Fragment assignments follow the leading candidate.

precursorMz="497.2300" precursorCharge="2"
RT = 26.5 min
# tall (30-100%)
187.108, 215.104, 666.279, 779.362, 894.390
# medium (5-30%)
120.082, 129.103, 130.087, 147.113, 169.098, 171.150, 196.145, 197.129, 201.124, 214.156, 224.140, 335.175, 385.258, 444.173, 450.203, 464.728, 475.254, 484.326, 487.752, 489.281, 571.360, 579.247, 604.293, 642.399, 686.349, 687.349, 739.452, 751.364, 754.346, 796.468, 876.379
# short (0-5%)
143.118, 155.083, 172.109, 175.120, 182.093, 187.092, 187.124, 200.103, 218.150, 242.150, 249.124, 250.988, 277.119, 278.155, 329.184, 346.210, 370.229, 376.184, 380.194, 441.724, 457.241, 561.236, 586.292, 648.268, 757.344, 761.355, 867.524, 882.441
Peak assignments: y1 at 147.113, y2 at 278.155, y3 at 335.175, y4 at 450.203, y5 at 579.247, y6 at 666.279, y7 at 779.362, y8 at 894.390, b2 at 215.104, y1-H2O at 129.103, y1-NH3 at 130.087, y5-H2O at 561.236, y6-H2O at 648.268, y7-H2O at 761.355, y8-H2O at 876.379, a2 at 187.108, int(IS) at 201.124
Peptide: VDISEDGMK (good)
Modified residues: none; Theoretical neutral mass: 992.4485 Da; Matched intensity: 60%; From protein: Replication factor C subunit 5 (RFC5, P40937); Protein positions: 195-203; Taxon: Homo sapiens; Order taken from the database: none

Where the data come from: The sample was obtained from Homo sapiens. Proteins were proteolysed with trypsin. MS/MS fragmentation: HCD.